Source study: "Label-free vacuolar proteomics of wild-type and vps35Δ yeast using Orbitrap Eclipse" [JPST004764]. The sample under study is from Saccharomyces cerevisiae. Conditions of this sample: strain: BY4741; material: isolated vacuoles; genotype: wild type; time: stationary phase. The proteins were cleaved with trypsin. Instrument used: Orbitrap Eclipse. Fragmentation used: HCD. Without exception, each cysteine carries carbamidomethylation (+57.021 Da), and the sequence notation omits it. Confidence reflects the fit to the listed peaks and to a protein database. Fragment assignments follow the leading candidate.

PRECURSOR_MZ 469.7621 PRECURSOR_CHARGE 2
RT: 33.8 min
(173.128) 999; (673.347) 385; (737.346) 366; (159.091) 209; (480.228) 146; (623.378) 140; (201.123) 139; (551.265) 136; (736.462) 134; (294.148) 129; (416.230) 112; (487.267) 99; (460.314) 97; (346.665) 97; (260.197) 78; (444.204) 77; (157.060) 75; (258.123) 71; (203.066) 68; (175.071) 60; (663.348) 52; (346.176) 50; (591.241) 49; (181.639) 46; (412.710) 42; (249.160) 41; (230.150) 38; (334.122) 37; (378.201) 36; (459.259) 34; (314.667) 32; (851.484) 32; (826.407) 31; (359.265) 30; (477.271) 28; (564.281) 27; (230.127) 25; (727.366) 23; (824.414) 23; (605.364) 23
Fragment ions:
* 175.071 = a2
* 203.066 = b2
* 260.197 = y2
* 359.265 = y3
* 460.314 = y4
* 605.364 = y5-H2O
* 623.378 = y5
* 736.462 = y6
* 851.484 = y7
Matches:
* SDLYTVLK, probability 0.99
Mods: none
Precursor error: -2.6 ppm
Matched intensity: 15%
Cleavages seen: 6 of 7
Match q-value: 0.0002
Neutral mass: 937.510 Da
Specificity: one end was not made by the enzyme